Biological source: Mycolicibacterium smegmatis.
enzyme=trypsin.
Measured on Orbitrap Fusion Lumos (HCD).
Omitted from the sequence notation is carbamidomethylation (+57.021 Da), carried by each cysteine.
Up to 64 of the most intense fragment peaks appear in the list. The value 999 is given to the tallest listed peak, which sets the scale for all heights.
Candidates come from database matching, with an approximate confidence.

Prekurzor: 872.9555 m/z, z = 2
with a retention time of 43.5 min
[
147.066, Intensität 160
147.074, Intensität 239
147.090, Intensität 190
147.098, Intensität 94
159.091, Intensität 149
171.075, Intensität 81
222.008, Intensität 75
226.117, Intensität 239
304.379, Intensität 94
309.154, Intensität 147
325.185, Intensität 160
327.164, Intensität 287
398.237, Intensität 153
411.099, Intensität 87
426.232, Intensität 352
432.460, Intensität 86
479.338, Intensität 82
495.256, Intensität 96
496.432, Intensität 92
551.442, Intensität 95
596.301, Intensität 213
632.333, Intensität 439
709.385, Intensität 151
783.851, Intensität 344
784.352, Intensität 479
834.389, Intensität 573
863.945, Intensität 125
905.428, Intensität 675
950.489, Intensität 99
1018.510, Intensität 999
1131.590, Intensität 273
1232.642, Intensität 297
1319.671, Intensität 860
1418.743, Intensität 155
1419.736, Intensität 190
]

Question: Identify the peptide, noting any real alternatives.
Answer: TPQVSTILASDGSEIAR
Confidence: very high

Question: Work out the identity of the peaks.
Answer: 226.117 = PQ internal, 309.154 = b3-H2O, 325.185 = PQV internal, 327.164 = b3, 398.237 = a4, 426.232 = b4, 495.256 = b5-H2O, 596.301 = b6-H2O, 632.333 = y6, 709.385 = b7-H2O, 834.389 = y8, 863.945 = precursor-H2O 2+, 905.428 = y9, 1018.510 = y10, 1131.590 = y11, 1232.642 = y12, 1319.671 = y13, 1418.743 = y14, 1419.736 = y14 M+1

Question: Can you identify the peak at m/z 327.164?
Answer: At m/z 327.164: b3, corresponding to the first 3 residues (TPQ), charge 1+.